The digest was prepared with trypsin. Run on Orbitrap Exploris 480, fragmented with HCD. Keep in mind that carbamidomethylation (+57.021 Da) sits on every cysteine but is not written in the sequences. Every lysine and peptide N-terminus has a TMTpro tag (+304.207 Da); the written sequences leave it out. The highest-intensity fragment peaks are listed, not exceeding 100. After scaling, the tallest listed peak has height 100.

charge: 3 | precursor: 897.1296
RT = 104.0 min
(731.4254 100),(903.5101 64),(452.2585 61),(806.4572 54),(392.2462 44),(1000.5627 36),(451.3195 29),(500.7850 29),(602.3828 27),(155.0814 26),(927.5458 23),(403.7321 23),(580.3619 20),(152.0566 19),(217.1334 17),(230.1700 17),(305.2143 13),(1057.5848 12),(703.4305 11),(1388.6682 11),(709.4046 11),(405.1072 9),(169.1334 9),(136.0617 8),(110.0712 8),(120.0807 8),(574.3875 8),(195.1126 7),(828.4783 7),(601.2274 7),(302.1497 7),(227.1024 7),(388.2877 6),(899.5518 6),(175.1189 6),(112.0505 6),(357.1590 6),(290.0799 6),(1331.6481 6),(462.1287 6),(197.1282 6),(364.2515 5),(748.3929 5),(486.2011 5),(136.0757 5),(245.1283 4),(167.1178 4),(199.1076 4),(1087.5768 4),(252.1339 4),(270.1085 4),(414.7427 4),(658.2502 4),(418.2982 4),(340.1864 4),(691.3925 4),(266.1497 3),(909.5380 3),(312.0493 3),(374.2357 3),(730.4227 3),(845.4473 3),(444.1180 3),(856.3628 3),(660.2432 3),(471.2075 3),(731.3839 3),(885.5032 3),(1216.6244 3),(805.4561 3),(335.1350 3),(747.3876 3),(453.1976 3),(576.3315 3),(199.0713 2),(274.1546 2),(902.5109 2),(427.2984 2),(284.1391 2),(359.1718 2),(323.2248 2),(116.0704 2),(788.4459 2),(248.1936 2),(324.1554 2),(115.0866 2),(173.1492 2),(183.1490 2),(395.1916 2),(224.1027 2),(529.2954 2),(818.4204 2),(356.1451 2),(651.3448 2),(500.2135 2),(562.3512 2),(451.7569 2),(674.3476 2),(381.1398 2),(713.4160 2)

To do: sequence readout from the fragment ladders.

A precursor at m/z 897.1296 with charge 3+ means a neutral mass of 2688.367 Da.

In the y series, reading runs from the C-terminus and begins at water plus a proton (19.018):
y1 451.3195: +432.3017 = K(+304.21)
y2 580.3619: +129.0424 = E
y3 709.4046: +129.0427 = E
y4 806.4572: +97.0526 = P
y5 903.5101: +97.0529 = P
y6 1000.5627: +97.0526 = P
y7 1057.5848: +57.0221 = G
Gap from the last y ion to MH+: 1631.79 = residues not identified by this step

b series, reading in from the N-terminus, initial value a proton (1.007):
b1 392.2462: +391.2389 = S with the terminal +304.21
b3 602.3828: +210.1366 = a gap that may be L/I + P (this step gives no order)
b4 731.4254: +129.0426 = E
b5 828.4783: +97.0529 = P
b6 927.5458: +99.0675 = V
b7 1087.5768: +160.0310 = C(+57.02)
b8 1216.6244: +129.0476 = E
b9 1331.6481: +115.0237 = D
b10 1388.6682: +57.0201 = G

Between the cleavages of b 1388.6682 and y 1057.5848, by the precursor mass: 244.13 = a gap that may be F + P, or L/I + M (this step gives no order)

From these steps alone: S{210.1366}EPVCEDG{244.13}GPPPEEK.

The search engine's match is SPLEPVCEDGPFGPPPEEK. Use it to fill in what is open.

Gap 210.1366 -> PL (210.137)
Gap 244.13 -> PF (244.121)
Whole peptide: calculated 2688.360 Da, measured 2688.367.

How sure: secure, 99%
Fragment ions: 451.3195 y1; 580.3619 y2; 709.4046 y3; 806.4572 y4; 403.7321 y4^2; 903.5101 y5; 452.2585 y5^2; 1000.5627 y6; 500.7850 y6^2; 1057.5848 y7; 529.2954 y7^2; 392.2462 b1; 602.3828 b3; 731.4254 b4; 828.4783 b5; 927.5458 b6; 1087.5768 b7; 1216.6244 b8; 1331.6481 b9; 1388.6682 b10; 562.3512 y2-H2O; 691.3925 y3-H2O; 788.4459 y4-H2O; 885.5032 y5-H2O; 713.4160 b4-H2O; 909.5380 b6-H2O; 364.2515 a1; 574.3875 a3; 703.4305 a4; 899.5518 a6; 155.0814 int. GP; 167.1178 int. PP-CO; 169.1334 int. PV-CO; 195.1126 int. PP; 197.1282 int. PV; 199.1076 int. EP-CO; 217.1334 int. PF-CO; 227.1024 int. EP; 245.1283 int. PF; 252.1339 int. GPP; 270.1085 int. DGP; 290.0799 int. CE; 302.1497 int. GPF; 324.1554 int. PPE; 340.1864 int. PLE; 356.1451 int. PEE; 357.1590 int. PVC; 359.1718 int. GPFG; 405.1072 int. CED; 453.1976 int. PPEE; 462.1287 int. CEDG; 486.2011 int. EPVC; 601.2274 int. PVCED; 658.2502 int. PVCEDG; 120.0807 immonium F; 305.2143 cleaved tag